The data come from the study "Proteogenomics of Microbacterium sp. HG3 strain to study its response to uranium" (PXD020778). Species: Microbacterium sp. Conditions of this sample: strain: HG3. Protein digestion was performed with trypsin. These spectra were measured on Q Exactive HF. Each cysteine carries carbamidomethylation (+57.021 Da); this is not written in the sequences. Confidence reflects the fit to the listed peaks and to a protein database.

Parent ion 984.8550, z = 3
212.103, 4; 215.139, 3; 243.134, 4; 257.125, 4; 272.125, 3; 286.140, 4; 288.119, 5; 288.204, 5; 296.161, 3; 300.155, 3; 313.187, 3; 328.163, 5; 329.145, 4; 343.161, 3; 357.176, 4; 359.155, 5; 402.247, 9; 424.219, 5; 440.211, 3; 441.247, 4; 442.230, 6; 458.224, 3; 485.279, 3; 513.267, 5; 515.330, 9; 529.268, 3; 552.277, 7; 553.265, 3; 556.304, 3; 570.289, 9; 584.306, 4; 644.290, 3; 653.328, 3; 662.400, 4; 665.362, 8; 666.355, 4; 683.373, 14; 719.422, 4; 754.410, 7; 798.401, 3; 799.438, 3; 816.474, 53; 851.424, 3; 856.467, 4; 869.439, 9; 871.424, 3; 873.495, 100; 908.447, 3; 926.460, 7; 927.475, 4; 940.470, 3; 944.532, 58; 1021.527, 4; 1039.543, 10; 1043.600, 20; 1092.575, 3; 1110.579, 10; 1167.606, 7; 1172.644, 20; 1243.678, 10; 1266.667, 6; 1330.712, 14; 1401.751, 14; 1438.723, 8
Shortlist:
1. ELAQQIADGLAGVDGIASAEVAGPGFINIR (confidence 0.99)
Modifications: none
Elemental formula: C129H210N36O43
Bond coverage: 25 of 29
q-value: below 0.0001
Observed mass: 2951.543 Da
Order not shown by the fragments: E1-L2, A3-Q4, D14-G15, I29-R30
Peak labels:
873.50 y8
944.53 y9
816.47 y7
1172.64 y11
1043.60 y10
1330.71 y13
1401.75 y14
683.37 b6
1039.54 b10
1110.58 b11
1243.68 y12
402.25 y3
869.44 b8
570.29 b5
515.33 y4
665.36 b6-H2O
1438.72 b15
926.46 b9
1167.61 b12
552.28 b5-H2O
754.41 b7
1266.67 b13
442.23 b4
288.12 internal SAE
359.16 internal ASAE
424.22 b4-H2O
288.20 y2
328.16 internal AQQ
286.14 internal DGL
662.40 y5
243.13 b2
441.25 internal LAQQ
357.18 internal IADG
212.10 internal GPG
257.13 internal QQ
856.47 y8-NH3
329.15 internal GVDG
719.42 y6
1021.53 b10-H2O
272.13 internal GVD
908.45 b9-H2O
300.16 internal IAD
553.27 b5-NH3
313.19 internal LAQ
1092.58 b11-H2O
343.16 internal AGVD
296.16 b3-H2O
215.14 a2
851.42 b8-H2O